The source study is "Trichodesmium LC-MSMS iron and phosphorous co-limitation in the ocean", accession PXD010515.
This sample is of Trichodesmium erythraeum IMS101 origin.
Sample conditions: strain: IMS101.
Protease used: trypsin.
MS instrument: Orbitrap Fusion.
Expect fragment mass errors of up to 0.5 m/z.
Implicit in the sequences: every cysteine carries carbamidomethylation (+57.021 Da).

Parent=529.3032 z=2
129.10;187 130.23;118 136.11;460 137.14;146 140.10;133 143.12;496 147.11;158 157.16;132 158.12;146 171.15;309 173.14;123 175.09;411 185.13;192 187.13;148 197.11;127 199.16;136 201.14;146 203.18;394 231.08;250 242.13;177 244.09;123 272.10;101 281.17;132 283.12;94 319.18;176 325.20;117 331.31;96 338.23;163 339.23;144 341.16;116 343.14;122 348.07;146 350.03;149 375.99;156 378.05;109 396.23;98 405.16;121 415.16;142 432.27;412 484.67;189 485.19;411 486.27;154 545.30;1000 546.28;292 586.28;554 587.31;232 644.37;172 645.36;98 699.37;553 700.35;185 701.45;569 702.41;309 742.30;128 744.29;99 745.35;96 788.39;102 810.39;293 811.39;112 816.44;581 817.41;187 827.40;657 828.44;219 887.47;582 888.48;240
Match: GLADGVIISGR, 0.99
Chemical formula: C45H80N14O15; Intensity explained: 41%; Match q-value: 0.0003; From protein: Photosystem I assembly BtpA (Tery_4795, Q10VH8); Protein positions: 180-190; Protein's organism: Trichodesmium erythraeum
Identified fragments:
m/z 143.12: a_2
m/z 158.12: y_1-NH3
m/z 171.15: b_2
m/z 175.09: y_1
m/z 242.13: b_3
m/z 319.18: y_3
m/z 396.23: b_5-H2O
m/z 432.27: y_4
m/z 545.30: y_5
m/z 546.28: y_5 iso1
m/z 644.37: y_6
m/z 701.45: y_7
m/z 702.41: y_7 iso1
m/z 816.44: y_8
m/z 817.41: y_8 iso1
m/z 887.47: y_9
m/z 888.48: y_9 iso1